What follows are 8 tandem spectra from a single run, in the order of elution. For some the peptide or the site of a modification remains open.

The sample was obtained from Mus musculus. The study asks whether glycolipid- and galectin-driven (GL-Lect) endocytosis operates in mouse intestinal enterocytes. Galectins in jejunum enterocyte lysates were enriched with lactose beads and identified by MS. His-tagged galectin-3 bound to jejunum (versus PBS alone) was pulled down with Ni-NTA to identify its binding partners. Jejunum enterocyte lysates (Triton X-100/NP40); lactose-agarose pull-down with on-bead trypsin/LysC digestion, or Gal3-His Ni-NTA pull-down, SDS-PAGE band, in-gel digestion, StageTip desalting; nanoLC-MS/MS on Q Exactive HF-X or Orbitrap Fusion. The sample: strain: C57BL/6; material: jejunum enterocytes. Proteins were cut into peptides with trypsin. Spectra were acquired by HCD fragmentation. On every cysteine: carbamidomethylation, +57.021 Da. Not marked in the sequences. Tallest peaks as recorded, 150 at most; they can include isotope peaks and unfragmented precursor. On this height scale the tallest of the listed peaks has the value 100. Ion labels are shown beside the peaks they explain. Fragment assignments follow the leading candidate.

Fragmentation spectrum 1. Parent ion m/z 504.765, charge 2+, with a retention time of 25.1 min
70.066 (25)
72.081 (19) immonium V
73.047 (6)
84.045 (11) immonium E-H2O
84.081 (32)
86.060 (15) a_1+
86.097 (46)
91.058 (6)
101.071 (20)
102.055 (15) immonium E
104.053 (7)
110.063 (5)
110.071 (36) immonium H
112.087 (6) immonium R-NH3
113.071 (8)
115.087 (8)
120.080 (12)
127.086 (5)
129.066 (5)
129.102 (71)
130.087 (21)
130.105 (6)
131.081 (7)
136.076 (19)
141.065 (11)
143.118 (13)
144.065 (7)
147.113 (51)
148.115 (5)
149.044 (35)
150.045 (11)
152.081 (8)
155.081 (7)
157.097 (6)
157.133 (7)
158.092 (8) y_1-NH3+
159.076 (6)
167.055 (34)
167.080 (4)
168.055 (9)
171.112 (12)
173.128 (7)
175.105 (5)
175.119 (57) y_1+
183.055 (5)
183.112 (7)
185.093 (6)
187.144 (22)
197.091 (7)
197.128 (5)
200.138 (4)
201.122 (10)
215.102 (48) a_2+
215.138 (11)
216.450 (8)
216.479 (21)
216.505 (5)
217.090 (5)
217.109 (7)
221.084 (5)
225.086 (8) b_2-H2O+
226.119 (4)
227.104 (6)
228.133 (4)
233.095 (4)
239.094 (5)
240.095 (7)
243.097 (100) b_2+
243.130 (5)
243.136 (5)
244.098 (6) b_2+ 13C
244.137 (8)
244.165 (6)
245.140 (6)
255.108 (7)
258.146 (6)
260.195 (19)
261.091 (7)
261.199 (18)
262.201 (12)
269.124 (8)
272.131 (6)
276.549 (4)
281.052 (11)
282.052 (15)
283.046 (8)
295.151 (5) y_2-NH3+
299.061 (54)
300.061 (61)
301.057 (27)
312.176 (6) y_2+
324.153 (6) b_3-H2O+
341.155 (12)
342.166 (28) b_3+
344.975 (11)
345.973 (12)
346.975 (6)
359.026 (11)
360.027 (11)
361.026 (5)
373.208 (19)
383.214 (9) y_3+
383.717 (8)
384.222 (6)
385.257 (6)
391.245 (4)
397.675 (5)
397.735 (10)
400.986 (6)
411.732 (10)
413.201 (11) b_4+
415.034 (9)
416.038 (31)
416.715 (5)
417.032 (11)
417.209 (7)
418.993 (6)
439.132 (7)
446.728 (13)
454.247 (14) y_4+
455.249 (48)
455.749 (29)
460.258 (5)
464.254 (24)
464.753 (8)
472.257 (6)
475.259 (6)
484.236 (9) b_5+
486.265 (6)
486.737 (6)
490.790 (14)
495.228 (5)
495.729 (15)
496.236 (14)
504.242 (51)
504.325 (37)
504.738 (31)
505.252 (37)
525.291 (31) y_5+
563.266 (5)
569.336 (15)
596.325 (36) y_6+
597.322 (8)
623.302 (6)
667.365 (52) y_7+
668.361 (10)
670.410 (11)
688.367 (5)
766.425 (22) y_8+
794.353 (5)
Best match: [Acetyl]-AEVAAAAAHR
Conf.: likely, 75%
Next best: anything else (unlikely, 25%)
Precursor neutral mass: 1007.515 Da

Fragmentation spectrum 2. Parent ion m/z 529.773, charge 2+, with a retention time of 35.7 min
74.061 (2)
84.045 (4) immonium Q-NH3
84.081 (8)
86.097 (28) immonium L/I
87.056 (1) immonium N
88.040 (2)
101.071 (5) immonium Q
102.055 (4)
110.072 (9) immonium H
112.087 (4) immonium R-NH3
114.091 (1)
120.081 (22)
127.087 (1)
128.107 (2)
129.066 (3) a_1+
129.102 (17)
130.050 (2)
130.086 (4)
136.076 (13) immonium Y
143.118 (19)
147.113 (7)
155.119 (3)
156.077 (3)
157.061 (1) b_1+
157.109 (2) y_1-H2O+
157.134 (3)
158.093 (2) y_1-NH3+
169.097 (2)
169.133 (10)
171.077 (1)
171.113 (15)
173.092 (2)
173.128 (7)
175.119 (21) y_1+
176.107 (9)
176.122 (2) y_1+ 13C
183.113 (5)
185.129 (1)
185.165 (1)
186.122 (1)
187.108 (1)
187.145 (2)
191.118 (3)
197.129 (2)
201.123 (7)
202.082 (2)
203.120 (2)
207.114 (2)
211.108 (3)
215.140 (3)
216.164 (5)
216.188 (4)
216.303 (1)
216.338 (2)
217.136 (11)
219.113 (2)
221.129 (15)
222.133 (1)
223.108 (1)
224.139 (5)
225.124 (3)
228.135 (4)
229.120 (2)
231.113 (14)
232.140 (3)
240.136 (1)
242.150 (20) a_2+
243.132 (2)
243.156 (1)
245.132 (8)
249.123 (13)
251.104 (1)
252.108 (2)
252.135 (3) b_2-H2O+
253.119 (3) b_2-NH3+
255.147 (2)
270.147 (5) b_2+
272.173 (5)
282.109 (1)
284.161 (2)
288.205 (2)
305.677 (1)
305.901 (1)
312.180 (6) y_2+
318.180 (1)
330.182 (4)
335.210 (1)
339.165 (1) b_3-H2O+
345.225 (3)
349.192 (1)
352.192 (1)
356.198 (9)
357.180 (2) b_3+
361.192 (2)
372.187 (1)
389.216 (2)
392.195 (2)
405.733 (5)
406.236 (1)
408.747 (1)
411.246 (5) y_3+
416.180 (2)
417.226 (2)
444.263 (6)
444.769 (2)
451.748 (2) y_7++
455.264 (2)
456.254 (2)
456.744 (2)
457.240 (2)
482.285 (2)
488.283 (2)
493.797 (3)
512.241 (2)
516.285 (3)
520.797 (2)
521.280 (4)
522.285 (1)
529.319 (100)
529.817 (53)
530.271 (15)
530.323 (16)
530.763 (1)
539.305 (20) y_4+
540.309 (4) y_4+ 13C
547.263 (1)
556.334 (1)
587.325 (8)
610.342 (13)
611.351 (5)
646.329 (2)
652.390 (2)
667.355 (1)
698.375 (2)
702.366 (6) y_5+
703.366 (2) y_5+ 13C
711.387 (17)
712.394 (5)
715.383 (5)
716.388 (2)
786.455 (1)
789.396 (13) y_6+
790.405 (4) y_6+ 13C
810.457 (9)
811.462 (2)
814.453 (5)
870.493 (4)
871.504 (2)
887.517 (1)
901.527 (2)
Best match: [Acetyl]-NLSYQVHR
Conf.: likely, 65%
Next best: anything else (unlikely, 35%)
Precursor neutral mass: 1057.531 Da

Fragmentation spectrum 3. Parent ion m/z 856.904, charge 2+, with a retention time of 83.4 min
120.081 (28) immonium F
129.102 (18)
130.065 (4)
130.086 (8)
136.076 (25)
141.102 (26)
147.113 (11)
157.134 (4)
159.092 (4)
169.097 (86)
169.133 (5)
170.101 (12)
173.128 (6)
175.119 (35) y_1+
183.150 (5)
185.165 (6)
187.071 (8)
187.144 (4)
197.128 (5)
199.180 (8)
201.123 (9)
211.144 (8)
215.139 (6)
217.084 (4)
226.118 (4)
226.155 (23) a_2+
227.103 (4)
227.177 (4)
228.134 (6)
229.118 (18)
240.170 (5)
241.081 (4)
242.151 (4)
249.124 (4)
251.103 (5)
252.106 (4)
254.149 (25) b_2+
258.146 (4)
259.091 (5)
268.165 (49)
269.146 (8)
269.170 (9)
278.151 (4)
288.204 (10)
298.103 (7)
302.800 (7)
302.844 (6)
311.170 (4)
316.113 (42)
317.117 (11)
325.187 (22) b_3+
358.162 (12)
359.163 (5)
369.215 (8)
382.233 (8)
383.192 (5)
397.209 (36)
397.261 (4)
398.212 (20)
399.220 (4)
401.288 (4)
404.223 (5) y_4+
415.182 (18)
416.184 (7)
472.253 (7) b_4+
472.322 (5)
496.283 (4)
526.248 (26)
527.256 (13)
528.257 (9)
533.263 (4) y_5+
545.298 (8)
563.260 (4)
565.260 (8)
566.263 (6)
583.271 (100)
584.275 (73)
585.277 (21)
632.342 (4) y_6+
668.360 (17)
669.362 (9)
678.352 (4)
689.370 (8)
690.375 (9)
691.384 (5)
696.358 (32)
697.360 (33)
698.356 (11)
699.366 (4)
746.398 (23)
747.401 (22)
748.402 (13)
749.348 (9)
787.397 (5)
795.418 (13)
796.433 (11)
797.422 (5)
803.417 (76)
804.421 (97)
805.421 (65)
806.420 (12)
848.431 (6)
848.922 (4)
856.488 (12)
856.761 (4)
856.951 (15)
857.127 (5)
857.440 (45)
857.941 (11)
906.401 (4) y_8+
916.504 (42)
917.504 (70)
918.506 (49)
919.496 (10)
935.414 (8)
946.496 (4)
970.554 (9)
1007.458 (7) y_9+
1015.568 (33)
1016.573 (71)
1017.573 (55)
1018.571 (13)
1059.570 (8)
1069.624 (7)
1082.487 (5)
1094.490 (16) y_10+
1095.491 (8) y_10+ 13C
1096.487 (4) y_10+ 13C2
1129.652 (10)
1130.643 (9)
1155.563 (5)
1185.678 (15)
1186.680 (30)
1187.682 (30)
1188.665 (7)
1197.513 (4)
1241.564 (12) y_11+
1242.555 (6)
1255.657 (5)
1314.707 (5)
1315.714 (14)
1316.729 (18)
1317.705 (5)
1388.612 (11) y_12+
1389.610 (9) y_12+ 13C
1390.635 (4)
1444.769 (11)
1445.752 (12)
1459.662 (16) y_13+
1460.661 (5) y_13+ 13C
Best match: [Delta:H(2)C(2)]-NIAFFSTNCVEGTAR
Conf.: possible, 40%
Next best: anything else (possible, 60%)
Precursor neutral mass: 1711.793 Da

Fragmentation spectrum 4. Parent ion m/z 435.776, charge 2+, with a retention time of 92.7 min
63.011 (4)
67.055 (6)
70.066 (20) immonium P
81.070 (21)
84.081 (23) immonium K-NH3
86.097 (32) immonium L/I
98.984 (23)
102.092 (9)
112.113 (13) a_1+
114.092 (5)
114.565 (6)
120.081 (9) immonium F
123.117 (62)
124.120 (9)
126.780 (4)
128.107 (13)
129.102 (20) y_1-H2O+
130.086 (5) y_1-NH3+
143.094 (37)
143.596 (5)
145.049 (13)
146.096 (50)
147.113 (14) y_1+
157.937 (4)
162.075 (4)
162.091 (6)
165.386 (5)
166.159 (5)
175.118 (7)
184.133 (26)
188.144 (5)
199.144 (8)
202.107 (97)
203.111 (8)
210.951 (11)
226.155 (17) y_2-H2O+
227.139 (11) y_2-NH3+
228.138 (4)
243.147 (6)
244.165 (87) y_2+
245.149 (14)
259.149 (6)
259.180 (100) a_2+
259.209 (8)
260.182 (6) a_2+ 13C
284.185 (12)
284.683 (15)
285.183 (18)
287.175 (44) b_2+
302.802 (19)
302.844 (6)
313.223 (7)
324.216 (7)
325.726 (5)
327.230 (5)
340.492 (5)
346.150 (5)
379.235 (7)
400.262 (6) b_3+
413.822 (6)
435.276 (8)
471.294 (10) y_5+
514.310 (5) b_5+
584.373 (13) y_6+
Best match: [Delta:H(2)C(2)]-LFIGGIPK
Conf.: probable, 85%
Next best: anything else (unlikely, 15%)
Calculated mass: 869.5375 Da | Species: Mus musculus | Precursor neutral mass: 869.537 Da | Stretches of unproven order: L1-F2

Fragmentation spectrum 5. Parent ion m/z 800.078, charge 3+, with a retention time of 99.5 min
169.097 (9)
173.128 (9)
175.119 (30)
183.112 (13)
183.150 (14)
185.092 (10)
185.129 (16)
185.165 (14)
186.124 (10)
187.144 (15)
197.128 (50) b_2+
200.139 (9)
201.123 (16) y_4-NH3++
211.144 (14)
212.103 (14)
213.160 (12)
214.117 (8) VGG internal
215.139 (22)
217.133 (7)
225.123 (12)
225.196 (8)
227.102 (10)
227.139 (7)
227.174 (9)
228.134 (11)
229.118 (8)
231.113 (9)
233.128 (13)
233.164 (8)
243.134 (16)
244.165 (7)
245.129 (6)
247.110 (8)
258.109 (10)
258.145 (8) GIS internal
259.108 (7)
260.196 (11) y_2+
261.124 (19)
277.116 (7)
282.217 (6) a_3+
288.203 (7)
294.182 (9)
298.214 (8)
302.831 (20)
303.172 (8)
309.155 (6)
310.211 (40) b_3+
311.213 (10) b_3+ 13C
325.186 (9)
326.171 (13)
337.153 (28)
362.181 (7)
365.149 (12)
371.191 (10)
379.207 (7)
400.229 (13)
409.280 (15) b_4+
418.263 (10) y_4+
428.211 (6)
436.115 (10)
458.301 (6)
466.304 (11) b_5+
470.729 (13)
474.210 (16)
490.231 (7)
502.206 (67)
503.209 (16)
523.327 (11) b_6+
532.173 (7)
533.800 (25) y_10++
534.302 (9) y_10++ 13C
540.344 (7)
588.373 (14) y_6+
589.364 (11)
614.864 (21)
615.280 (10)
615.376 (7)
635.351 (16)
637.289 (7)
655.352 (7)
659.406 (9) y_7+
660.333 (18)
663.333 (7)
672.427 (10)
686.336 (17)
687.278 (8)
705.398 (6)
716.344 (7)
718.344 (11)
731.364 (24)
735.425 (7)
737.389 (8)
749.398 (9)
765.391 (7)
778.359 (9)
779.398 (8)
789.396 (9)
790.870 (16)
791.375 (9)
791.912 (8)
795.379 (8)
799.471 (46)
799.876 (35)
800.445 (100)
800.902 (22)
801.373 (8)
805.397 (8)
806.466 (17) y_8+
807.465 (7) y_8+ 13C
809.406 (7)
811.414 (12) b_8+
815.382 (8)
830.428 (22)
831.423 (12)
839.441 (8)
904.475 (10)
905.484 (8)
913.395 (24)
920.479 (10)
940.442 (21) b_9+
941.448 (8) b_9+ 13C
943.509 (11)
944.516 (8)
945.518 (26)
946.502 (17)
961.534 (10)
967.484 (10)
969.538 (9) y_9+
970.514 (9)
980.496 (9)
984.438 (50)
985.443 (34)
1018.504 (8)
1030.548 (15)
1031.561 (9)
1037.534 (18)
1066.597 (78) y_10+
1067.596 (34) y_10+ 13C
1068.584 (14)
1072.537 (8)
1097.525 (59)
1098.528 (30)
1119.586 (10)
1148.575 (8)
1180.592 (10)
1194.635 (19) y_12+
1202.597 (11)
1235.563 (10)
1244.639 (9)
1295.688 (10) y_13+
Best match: [Delta:H(2)C(2)]-IGIVGGCQEYTGAPYFAGISALK
Conf.: probable, 90%
Next best: none
Calculated mass: 2397.2039 Da | Species: Mus musculus | Precursor neutral mass: 2397.212 Da | Stretches of unproven order: I1-G2, C7-Q8, G12-A13, G18-I19, S20-A21, L22-K23

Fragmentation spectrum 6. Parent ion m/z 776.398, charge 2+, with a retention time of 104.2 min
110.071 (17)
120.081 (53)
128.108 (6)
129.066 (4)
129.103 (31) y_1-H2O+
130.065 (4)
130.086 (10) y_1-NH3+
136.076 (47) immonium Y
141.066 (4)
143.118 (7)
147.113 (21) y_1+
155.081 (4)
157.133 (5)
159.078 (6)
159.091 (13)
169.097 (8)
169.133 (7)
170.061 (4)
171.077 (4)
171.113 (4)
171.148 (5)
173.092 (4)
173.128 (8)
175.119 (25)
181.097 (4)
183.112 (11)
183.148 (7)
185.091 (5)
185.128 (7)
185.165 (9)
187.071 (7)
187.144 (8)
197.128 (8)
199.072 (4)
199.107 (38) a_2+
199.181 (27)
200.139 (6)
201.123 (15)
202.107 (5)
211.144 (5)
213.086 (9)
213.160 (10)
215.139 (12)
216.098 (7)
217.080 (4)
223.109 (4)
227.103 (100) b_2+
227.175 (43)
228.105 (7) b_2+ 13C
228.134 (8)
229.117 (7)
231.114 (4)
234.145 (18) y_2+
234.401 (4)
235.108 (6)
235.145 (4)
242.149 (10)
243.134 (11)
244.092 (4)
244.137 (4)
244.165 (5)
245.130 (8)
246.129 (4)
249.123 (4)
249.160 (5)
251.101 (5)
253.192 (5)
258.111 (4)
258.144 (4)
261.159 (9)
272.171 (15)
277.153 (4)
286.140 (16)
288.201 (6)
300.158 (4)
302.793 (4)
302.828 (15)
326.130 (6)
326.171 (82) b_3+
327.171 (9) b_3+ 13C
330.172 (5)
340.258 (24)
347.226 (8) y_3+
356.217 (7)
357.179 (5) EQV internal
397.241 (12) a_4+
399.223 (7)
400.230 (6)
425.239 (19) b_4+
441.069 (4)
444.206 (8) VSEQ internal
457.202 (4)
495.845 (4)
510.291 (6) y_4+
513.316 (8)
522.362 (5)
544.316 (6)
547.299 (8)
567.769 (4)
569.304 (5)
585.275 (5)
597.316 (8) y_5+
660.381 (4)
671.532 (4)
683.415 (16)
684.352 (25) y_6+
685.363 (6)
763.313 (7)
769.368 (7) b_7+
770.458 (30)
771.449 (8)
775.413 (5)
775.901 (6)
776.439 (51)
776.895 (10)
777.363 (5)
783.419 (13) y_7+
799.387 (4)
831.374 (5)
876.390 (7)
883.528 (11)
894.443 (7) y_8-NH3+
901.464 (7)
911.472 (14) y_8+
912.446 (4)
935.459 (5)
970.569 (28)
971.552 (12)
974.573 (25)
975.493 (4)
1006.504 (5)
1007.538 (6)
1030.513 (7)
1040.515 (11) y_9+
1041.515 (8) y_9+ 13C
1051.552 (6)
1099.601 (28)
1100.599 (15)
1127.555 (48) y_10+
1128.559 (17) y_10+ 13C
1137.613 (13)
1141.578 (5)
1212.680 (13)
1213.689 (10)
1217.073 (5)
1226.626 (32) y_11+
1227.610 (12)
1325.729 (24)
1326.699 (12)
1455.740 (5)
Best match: PEVVSEQVSSYLSK
Conf.: confident, 99%
Next best: none
Calculated mass: 1550.7828 Da | Species: Mus musculus | Precursor neutral mass: 1550.781 Da | Stretches of unproven order: P1-E2

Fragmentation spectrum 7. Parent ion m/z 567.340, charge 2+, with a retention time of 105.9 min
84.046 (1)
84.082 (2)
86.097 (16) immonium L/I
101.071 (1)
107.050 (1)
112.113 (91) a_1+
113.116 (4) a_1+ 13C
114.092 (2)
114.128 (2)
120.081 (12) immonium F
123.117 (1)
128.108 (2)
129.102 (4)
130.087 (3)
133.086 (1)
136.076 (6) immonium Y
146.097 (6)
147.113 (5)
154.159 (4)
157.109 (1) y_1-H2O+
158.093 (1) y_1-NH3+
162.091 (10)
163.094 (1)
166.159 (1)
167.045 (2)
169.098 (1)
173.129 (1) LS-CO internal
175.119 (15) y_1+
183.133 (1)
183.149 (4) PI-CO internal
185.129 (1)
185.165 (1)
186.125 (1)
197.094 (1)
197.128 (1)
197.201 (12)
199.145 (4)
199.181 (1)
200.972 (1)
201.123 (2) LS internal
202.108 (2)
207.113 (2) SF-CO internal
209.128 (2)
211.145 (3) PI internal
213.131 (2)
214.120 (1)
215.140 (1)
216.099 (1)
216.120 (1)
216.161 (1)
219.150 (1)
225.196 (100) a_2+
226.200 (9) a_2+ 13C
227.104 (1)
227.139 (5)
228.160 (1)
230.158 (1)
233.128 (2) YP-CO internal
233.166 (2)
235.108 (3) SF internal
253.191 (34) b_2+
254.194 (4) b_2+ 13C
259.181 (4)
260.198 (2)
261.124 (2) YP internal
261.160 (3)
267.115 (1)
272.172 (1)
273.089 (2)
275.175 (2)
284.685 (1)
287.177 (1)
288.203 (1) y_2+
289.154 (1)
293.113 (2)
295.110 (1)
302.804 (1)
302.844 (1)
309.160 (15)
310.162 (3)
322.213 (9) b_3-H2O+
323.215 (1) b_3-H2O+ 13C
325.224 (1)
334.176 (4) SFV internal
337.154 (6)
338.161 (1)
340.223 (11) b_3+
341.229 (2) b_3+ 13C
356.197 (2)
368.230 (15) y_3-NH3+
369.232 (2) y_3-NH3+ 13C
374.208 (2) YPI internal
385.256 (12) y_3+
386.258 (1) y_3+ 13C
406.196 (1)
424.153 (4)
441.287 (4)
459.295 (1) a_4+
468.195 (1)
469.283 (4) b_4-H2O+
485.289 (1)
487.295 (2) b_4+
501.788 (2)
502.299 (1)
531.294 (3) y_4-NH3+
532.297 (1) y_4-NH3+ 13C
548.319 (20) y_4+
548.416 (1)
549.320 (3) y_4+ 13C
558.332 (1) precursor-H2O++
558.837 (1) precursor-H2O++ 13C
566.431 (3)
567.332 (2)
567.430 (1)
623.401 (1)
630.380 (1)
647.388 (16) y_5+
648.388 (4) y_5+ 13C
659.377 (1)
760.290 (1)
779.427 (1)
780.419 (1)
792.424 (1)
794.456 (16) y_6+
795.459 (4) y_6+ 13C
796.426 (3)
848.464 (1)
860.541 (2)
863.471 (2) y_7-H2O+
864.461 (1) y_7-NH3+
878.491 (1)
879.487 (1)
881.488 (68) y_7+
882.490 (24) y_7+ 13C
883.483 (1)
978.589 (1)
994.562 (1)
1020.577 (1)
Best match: [Delta:H(2)C(2)]-ILSFVYPIR
Conf.: likely, 80%
Next best: anything else (unlikely, 20%)
Precursor neutral mass: 1132.665 Da

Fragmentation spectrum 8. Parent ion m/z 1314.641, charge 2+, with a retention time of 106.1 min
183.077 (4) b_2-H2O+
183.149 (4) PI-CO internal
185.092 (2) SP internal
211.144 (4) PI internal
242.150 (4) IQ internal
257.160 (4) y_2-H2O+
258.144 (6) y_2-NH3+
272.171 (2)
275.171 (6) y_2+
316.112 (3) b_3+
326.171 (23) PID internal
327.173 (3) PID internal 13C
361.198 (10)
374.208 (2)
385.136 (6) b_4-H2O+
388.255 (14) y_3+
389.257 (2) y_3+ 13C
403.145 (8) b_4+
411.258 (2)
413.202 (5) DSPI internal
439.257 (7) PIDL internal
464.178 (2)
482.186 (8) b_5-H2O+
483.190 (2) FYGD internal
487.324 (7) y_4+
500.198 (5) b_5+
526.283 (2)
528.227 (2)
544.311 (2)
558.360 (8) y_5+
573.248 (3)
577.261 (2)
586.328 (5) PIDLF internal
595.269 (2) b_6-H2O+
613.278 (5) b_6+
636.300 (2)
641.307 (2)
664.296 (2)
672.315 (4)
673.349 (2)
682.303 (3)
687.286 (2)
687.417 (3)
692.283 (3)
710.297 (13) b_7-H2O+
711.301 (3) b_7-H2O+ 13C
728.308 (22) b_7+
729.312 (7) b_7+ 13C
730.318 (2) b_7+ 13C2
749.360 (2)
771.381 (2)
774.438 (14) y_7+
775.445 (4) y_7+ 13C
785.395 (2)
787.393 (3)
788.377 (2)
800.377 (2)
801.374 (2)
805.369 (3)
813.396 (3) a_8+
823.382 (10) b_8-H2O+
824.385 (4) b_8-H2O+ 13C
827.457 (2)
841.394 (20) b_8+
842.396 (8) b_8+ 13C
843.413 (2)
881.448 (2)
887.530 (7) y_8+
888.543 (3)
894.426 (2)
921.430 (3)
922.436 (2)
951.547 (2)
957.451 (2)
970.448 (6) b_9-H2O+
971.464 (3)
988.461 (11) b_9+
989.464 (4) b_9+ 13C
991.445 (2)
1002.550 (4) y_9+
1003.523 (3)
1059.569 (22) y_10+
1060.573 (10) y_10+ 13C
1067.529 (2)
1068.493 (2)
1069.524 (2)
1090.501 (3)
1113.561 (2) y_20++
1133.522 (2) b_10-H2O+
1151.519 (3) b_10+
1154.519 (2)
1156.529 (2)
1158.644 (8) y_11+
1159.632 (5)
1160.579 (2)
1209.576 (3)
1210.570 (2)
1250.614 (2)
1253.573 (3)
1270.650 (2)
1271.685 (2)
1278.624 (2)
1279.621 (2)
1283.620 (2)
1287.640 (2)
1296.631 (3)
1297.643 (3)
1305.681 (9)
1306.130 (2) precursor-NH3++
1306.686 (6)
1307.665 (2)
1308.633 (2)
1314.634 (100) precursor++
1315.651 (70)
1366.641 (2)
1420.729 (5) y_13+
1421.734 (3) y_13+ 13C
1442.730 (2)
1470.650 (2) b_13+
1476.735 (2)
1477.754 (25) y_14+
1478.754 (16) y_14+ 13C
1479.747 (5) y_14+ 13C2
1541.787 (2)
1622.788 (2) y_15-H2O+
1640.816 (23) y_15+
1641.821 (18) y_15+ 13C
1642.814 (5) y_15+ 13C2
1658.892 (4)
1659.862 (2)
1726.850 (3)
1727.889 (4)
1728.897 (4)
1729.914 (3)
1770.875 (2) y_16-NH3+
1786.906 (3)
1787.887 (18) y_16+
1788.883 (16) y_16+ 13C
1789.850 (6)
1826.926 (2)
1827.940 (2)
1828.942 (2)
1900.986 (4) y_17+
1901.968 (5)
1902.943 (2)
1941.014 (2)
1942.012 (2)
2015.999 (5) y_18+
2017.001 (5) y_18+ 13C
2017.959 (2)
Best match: [Acetyl]-ASDSPIDLFYGDFVGDISEAVIQK
Conf.: likely, 80%
Next best: anything else (unlikely, 20%)
Precursor neutral mass: 2627.267 Da